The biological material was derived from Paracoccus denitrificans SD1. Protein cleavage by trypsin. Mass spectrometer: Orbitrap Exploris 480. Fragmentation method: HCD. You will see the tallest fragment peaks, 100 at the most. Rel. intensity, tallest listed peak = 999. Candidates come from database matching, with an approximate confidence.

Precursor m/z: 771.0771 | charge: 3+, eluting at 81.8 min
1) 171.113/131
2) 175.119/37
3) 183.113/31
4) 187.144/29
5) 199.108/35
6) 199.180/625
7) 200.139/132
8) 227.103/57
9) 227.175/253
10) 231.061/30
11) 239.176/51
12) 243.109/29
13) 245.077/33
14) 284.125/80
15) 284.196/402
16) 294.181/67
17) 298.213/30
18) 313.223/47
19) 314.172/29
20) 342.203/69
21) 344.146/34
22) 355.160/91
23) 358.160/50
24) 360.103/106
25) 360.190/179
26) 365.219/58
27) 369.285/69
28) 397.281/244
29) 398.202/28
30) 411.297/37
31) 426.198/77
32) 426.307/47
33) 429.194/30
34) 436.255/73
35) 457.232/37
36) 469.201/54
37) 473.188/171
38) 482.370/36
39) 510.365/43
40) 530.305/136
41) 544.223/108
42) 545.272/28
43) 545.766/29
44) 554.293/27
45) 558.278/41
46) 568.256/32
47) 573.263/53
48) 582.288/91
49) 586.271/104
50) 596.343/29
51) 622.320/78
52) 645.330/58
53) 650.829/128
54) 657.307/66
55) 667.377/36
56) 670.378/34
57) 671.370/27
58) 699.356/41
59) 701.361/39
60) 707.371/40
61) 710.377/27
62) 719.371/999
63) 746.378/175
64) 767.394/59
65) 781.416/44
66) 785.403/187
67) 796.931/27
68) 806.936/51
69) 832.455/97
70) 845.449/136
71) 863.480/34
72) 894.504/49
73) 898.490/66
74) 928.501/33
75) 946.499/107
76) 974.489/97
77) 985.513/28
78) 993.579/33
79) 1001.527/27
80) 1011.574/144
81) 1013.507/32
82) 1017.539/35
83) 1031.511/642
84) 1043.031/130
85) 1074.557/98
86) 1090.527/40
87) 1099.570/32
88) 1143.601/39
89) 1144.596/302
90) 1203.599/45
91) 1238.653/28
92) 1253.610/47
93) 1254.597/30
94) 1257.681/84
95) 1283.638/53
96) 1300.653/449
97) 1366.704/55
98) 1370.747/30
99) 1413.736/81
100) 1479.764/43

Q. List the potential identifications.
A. LLDDELAKLPEGANLPGEAAFK
Confidence: firm

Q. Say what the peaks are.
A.
mz,ion
183.113,y3^2+
199.108,int PE-CO
199.180,a2
200.139,int AK
227.103,int PE
227.175,b2
231.061,int DD
243.109,int GAN
245.077,int DE
284.125,int PEG
294.181,y2
313.223,int LAK
314.172,int ELA
342.203,b3
344.146,int LDD
355.160,int PEGA
358.160,int DEL
360.103,int DDE
360.190,y7^2+
365.219,y3
426.198,int PGEAA
426.307,int LAKL
436.255,y4
457.232,b4
469.201,int PEGAN
473.188,int LDDE
558.278,a5
568.256,b5-H2O
573.263,int PGEAAF
582.288,int PEGANL
586.271,b5
622.320,y6
650.829,y13^2+
699.356,b6
701.361,y7-H2O
707.371,y14^2+
719.371,y7
796.931,b15^2+
806.936,y16^2+
832.455,y8
845.449,b16^2+
863.480,y17^2+
898.490,b8
946.499,y9
985.513,y19^2+
1011.574,b9
1017.539,y10
1043.031,y20^2+
1074.557,y11
1099.570,y21^2+
1203.599,y12
1283.638,y13-NH3
1300.653,y13
1413.736,y14
1479.764,b14